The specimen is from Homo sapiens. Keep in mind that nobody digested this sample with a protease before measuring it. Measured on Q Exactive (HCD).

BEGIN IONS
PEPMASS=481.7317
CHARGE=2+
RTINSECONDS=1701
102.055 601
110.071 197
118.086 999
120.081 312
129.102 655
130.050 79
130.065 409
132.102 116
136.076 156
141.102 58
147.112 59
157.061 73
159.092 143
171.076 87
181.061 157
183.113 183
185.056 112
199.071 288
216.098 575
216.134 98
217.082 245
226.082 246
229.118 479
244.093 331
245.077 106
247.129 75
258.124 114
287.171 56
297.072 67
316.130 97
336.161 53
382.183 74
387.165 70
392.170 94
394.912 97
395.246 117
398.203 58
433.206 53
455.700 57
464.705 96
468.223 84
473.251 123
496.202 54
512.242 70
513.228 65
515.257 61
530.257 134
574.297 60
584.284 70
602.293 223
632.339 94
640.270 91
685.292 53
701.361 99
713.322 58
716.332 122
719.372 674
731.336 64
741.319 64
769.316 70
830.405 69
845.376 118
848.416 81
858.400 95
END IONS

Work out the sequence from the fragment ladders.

The precursor appears at m/z 481.7317 with charge 2+; its neutral mass is 961.449 Da.

The y ions, taken from the C-terminus, build up from water plus a proton (19.018):
y1 118.086: +99.068 = V
y2 247.129: +129.043 = E
y3 433.206: +186.077 = W
y5 632.339: +199.133 = possibly A + K (order not shown)
y6 719.372: +87.033 = S
y7 848.416: +129.044 = E
Difference between MH+ and the last y ion: 114.04 = N

Stepping through the b ions from the N-terminus, beginning from a proton (1.007):
b2 244.093: +243.086 = possibly D + Q, or E + N, or G + W (order not shown)
b(n) 530.257: +286.164 = an unresolved gap
b(n) 716.332: +186.075 = W
b(n) 845.376: +129.044 = E
From the final b ion to the whole peptide (MH+ minus water): 99.07 = V

These singly charged ions give only part of the sequence: NES[199.133]WEV.

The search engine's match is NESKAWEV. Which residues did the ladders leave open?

- KA: calculated 199.132, observed 199.133
Total: 961.451 Da calculated, 961.449 Da from the precursor.

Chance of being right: 0.99
Fragment assignments: y_1 at 118.086, y_6 at 719.372, imm. E at 102.055, a_2 at 216.098, y_2-H2O at 229.118, b_2 at 244.093, int. ES-H2O at 199.071, b_2-H2O at 226.082, int. ES at 217.082, imm. W at 159.092, b_5 at 530.257, int. SKAW at 473.251, b_6 at 716.332, b_7 at 845.376, int. AW at 258.124, y_6-H2O at 701.361, int. SK at 216.134, int. WE at 316.130, y_5 at 632.339, y_7 at 848.416, y_2 at 247.129, int. AWE at 387.165, b_5-H2O at 512.242, y_7-H2O at 830.405, b_5-NH3 at 513.228, int. KAWE at 515.257, int. SKA at 287.171, y_3 at 433.206